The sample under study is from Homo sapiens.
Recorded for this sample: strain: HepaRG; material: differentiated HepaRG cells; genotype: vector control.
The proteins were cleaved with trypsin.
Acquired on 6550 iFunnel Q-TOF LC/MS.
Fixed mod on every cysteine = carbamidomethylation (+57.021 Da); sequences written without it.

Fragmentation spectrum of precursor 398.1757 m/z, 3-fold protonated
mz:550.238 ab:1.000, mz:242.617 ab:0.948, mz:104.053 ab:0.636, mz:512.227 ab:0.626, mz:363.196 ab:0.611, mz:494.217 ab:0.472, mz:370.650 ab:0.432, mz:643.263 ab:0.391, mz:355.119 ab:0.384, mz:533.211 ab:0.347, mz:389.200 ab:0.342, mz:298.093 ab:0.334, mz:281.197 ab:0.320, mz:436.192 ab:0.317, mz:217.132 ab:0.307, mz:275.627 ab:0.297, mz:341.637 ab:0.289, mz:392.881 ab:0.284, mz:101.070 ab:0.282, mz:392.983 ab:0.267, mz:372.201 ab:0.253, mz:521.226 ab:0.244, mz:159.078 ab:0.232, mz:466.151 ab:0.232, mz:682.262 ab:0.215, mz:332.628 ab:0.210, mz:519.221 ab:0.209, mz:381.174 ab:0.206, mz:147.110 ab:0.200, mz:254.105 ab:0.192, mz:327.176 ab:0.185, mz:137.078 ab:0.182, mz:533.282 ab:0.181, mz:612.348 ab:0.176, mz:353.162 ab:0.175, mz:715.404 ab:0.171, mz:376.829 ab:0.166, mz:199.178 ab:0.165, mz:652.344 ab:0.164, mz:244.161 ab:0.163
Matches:
#1 CHTIMNCTR (moderate, 80%)
Observed mass: 1191.505 Da
Identified fragments:
  104.053 immonium M
  275.627 y4 2+
  298.093 b2
  332.628 y5-NH3 2+
  370.650 b6-NH3 2+
  436.192 y3
  494.217 b4-H2O
  512.227 b4
  533.211 y4-NH3
  550.238 y4
  643.263 b5